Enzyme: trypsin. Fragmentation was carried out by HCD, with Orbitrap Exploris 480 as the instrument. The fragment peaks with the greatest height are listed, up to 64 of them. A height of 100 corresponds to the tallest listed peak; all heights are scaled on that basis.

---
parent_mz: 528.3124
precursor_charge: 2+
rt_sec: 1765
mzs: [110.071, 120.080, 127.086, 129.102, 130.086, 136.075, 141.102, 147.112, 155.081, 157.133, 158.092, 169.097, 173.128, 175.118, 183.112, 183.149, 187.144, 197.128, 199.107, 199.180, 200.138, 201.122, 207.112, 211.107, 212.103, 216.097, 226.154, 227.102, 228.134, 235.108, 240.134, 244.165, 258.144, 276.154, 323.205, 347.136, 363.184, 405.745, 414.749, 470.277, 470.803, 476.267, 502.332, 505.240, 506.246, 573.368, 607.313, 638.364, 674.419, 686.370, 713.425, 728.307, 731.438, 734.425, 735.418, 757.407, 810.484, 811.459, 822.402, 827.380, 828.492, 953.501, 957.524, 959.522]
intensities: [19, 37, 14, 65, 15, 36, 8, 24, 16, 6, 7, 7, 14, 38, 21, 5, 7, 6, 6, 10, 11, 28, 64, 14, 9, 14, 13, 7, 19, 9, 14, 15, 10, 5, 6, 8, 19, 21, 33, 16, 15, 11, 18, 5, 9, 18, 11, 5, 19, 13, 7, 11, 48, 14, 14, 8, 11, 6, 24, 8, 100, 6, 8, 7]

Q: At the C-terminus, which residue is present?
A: Arginine, written R.

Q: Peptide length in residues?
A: Residue count: 10.

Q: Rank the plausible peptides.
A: INPGTATLIR
Match confidence: very high, 99%

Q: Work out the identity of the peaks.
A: 158.09 (y1-NH3), 175.12 (y1), 200.14 (a2), 211.11 (b2-NH3), 228.13 (b2), 405.75 (y8-H2O++), 414.75 (y8++), 502.33 (y4), 573.37 (y5), 674.42 (y6), 713.43 (y7-H2O), 731.44 (y7), 810.48 (y8-H2O), 811.46 (y8-NH3), 828.49 (y8)